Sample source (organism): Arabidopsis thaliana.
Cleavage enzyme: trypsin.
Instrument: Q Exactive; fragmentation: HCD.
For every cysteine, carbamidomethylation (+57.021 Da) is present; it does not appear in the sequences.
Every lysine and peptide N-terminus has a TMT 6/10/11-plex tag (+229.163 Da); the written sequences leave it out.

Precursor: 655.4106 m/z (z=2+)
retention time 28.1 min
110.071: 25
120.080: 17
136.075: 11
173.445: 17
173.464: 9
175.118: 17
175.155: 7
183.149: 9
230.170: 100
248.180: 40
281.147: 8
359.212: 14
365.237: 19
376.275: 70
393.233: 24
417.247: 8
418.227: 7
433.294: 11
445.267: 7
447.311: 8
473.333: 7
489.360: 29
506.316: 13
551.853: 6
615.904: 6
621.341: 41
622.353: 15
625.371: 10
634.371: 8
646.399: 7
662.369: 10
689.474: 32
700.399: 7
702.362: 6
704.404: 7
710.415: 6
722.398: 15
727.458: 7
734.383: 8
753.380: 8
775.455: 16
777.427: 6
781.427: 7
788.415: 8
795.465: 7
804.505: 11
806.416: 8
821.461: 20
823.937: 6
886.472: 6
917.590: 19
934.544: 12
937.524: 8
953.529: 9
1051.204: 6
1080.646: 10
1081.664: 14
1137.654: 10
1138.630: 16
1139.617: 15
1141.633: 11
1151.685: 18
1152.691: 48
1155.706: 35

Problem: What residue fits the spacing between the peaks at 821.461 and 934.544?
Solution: The two peaks differ by 113.083; this matches leucine or isoleucine (L/I), residue mass 113.084.

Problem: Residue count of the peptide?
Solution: Its length is 7 residues.

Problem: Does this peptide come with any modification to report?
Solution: No modification to report.

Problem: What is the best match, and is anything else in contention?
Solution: YLDTVLK [0.99]

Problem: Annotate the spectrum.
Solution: intact tag at 230.170 | y1 at 376.275 | b3 at 621.341 | y4 at 689.474 | y2 at 489.360 | b1 at 393.233 | b5 at 821.461 | a1 at 365.237 | y6 at 917.590 | b4 at 722.398 | b2 at 506.316 | b6 at 934.544 | y5 at 804.505 | immonium Y at 136.075 | parent-18^2+ at 646.399

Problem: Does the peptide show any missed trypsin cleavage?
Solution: None were missed.

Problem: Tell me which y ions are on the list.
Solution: y1, y2, y4, y5 and y6.